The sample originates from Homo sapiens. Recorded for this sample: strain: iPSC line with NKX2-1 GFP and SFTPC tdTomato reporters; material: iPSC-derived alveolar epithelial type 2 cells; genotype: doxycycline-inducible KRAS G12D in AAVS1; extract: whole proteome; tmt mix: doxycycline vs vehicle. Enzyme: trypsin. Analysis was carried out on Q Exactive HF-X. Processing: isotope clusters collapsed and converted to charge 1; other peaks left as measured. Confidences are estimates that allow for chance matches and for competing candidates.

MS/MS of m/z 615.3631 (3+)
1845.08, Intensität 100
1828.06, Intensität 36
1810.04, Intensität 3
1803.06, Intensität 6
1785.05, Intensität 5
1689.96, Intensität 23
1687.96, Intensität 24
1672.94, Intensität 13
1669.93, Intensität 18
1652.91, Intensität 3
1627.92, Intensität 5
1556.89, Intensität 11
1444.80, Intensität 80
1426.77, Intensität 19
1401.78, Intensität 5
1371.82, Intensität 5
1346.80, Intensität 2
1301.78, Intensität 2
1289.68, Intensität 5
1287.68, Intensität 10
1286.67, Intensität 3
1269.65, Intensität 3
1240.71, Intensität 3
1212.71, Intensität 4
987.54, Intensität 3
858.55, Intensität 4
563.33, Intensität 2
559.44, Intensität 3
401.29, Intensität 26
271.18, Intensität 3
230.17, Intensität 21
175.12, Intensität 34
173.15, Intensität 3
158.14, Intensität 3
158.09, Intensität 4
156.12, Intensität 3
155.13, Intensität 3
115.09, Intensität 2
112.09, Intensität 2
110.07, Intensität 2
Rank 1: (tmt)-AK(tmt)AERENADIIR
Match probability: 90%
Modifications: a TMT 6/10/11-plex tag on the N-terminus and a TMT 6/10/11-plex tag on K2
Chemical formula: C73[13C]8H140N22[15N]2O24
Calculated mass: 1843.0681 Da
Intensity explained: 26%
Neutral mass: 1843.067 Da
Residues whose order the peaks leave open: A1-E4, R5-D9
Matched peaks:
175.12	y1
401.29	y3
858.55	b4
1556.89	b10
158.09	y1-NH3
271.18	y2-NH3
1240.71	b7-NH3
1426.77	b9-NH3
1652.91	b11-NH3
112.09	imm(R-NH3)
230.17	cleaved tag